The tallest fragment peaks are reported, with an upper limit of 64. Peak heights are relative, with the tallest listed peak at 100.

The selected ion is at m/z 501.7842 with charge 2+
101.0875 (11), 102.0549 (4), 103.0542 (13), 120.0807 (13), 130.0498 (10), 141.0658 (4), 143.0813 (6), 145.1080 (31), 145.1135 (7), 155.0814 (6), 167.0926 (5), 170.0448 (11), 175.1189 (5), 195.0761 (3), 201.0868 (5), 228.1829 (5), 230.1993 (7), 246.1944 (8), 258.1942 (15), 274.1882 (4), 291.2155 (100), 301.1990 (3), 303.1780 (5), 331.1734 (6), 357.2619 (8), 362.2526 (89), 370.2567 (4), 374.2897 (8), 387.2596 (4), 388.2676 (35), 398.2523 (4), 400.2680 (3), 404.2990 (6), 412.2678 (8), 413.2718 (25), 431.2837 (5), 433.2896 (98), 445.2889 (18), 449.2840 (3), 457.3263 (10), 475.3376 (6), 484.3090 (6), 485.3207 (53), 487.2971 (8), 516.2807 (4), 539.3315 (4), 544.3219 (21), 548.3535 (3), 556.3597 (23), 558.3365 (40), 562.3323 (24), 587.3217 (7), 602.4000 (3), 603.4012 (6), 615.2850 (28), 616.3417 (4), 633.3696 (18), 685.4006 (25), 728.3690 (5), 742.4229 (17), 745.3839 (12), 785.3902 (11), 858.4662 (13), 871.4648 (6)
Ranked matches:
1. (+144.10)-LEEALQR	probable
Mods: an iTRAQ 4-plex tag on the N-terminus
Monoisotopic mass: 1001.5627 Da
Error: -8.9 ppm
Share of listed intensity explained: 11%
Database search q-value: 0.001
Neutral mass: 1001.554 Da
Peaks accounted for:
102.0549  Imm-E
145.1080  tag ion
175.1189  y1
230.1993  a1
258.1942  b1
303.1780  y2
398.2523  y3-H2O
487.2971  y4
516.2807  b3
587.3217  b4
616.3417  y5
745.3839  y6

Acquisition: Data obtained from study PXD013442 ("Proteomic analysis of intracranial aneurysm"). Origin (species): Homo sapiens. Digestion of the proteins employed trypsin. Mass spectrometer LTQ Orbitrap, fragmentation HCD.